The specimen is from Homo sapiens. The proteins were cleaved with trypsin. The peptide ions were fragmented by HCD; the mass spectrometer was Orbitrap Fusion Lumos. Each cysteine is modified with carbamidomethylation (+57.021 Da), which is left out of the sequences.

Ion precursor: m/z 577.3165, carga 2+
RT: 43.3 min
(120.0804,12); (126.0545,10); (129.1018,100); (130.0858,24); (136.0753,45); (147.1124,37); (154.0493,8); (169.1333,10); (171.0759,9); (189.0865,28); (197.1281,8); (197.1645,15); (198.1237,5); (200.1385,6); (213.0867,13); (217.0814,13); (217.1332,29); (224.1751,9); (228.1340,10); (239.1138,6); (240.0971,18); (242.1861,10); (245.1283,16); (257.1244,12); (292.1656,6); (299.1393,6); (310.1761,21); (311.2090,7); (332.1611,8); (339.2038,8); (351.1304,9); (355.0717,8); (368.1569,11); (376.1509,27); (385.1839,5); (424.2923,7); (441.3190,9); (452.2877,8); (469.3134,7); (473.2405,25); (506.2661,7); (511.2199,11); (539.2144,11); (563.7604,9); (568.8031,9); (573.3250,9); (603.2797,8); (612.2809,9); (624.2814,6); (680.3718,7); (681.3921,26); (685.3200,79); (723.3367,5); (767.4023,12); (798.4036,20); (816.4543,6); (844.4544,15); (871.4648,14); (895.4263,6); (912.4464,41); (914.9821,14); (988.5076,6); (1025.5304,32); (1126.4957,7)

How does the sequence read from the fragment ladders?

Precursor m/z 577.3165 at 2+ works out to 1152.618 Da neutral mass.

Series: y; read from: C-terminus; start: water plus a proton (19.018):
y1 147.1124: +128.0946 = K
y2 310.1761: +163.0637 = Y
y3 473.2405: +163.0644 = Y
y5 685.3200: +212.0795 = maybe D + P; order not shown
y6 798.4036: +113.0836 = L/I
y7 912.4464: +114.0428 = N
y8 1025.5304: +113.0840 = L/I
Remaining mass between the last y ion and MH+: 128.10 = K

b series, read from the N-terminus, beginning at a proton (1.007):
b2 242.1861: +241.1788 = maybe K + L/I; order not shown
b4 469.3134: +227.1273 = maybe A + R, or L/I + N, or Q + V; order not shown
b6 681.3921: +212.0787 = maybe D + P; order not shown
b7 844.4544: +163.0623 = Y
Gap from the last b ion to MH+ - H2O: 291.16 = maybe K + Y; order not shown

From these steps alone: KLNL(212.0787 Da)YYK. Mass does not tell L from I, so L stands for either.

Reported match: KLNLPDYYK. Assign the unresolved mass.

PD accounts for the 212.0787 gap (calc. 212.080).
Calculated mass 1152.618 Da; observed 1152.618 Da.

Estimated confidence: 99%
Ion assignments:
129.1018: y(1)-H2O
130.0858: y(1)-NH3
136.0753: imm. Y
147.1124: y(1)
200.1385: internal-LN-CO
213.0867: internal-PD
224.1751: b(2)-H2O
228.1340: internal-LN
242.1861: b(2)
292.1656: y(2)-H2O
310.1761: y(2)
339.2038: b(3)-NH3
376.1509: internal-PDY
441.3190: a(4)
452.2877: b(4)-NH3
469.3134: b(4)
473.2405: y(3)
539.2144: internal-PDYY
568.8031: parent-NH3++
681.3921: b(6)
685.3200: y(5)
798.4036: y(6)
844.4544: b(7)
895.4263: y(7)-NH3
912.4464: y(7)
1025.5304: y(8)